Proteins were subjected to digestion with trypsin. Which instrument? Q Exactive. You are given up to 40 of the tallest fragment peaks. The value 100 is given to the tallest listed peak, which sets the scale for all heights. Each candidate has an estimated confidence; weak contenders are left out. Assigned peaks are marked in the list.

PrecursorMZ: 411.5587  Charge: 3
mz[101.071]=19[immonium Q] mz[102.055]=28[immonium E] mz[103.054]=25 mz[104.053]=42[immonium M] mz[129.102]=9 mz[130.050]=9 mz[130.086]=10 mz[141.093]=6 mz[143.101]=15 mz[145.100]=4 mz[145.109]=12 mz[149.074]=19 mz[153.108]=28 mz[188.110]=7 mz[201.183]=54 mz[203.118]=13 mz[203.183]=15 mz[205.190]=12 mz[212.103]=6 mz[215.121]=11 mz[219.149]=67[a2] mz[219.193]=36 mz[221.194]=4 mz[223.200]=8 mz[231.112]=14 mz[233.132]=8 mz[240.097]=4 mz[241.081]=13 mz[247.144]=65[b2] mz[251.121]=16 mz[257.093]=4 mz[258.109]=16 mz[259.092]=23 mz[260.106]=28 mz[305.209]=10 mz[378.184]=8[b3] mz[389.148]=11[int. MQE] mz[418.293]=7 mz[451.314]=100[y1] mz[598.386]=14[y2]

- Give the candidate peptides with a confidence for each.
  VFMQEFK[+304.2054]
Assignment confidence: 95%
Other candidates: none in contention

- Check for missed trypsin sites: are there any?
  The peptide contains none.

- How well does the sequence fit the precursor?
  The expected m/z is 411.5599, making the error -2.8 ppm.

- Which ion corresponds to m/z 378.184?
  m/z 378.184: b3, the first 3 residues (VFM), charge 1+.